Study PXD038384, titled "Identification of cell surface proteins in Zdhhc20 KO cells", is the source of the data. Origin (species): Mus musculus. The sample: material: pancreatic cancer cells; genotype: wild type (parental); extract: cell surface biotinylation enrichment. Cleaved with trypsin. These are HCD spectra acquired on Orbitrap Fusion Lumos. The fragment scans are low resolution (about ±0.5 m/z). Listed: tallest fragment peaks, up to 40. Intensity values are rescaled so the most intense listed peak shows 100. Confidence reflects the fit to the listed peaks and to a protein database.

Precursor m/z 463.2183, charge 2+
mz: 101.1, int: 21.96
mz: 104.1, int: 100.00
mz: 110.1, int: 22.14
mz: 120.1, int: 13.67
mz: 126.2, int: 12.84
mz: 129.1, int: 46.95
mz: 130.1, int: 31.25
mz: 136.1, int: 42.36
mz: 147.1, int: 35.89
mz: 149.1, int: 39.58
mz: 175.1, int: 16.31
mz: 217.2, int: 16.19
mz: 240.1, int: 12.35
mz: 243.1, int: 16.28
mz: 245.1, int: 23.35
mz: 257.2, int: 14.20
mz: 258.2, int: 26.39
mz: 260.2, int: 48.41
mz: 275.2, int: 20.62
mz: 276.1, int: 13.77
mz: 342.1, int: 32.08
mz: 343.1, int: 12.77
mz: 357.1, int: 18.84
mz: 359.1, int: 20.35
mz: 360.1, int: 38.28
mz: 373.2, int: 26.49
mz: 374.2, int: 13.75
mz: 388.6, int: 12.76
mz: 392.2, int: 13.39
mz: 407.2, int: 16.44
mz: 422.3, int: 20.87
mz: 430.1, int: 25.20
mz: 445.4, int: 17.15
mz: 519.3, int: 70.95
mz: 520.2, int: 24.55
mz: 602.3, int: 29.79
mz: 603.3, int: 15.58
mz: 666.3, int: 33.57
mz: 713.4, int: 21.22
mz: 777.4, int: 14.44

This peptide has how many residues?
7 residues.

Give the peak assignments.
519.3 y4, 260.2 b2, 129.1 y1-H2O, 147.1 y1, 666.3 y5, 258.2 y2-NH3, 520.2 y4+i, 422.3 y3, 275.2 y2, 407.2 b3, 243.1 b2-NH3, 777.4 y6-NH3, 257.2 y2-H2O, 120.1 F immonium

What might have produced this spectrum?
MQM[+15.9949]PFQK
Certainty: very high

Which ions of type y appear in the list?
y1, y2, y3, y4 and y5.

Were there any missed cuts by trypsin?
Count: 0.

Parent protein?
Galectin-9 (Lgals9, O08573), residues 88 to 94.

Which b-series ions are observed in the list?
b2 and b3.